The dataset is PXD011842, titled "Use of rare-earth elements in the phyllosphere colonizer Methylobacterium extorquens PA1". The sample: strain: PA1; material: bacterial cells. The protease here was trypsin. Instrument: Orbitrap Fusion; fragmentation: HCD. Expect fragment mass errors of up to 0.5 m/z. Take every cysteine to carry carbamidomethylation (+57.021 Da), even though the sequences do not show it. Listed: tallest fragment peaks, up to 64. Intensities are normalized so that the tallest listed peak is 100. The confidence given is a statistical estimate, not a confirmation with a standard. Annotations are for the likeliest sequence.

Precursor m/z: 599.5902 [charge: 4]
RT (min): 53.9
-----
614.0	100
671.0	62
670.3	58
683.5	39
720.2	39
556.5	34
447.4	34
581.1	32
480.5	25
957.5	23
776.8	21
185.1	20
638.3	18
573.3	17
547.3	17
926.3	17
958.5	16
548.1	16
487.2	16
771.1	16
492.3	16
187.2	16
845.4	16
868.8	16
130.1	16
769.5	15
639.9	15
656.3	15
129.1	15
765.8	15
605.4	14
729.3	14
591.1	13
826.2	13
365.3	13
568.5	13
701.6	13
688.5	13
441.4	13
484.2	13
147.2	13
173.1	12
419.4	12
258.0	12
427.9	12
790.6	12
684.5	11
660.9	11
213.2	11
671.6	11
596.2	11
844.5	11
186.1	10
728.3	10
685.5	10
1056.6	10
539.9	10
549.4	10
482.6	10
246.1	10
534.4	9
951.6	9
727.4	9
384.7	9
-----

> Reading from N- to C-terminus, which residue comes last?
Arginine, written R.

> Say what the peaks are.
ion	m/z
y2	246.1
y12^3	447.4
y4	487.2
y9^2	492.3
y10^2	556.5
y5-H2O	568.5
y11^2	614.0
y12^2	670.3
y6	683.5
y6 isotope	684.5
y13^2	720.2
y14^2	776.8
b8	844.5
y8 or y16-H2O^2	868.8
y17^2	926.3
b9	957.5
b9 isotope	958.5
b10	1056.6

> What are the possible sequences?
{"TSDLKPAMLVLDQDGKPVKLAR": 0.99}

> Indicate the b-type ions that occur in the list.
b8, b9 and b10.

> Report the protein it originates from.
DNA-directed RNA polymerase subunit beta' (rpoC, A9W8N9), residues 1074 to 1095.

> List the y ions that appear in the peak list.
y2, y4, y6, y9, y10, y11, y12, y13, y14 and y17.

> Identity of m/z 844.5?
At m/z 844.5 the ion is b8, which denotes the first 8 residues (TSDLKPAM), charge 1+.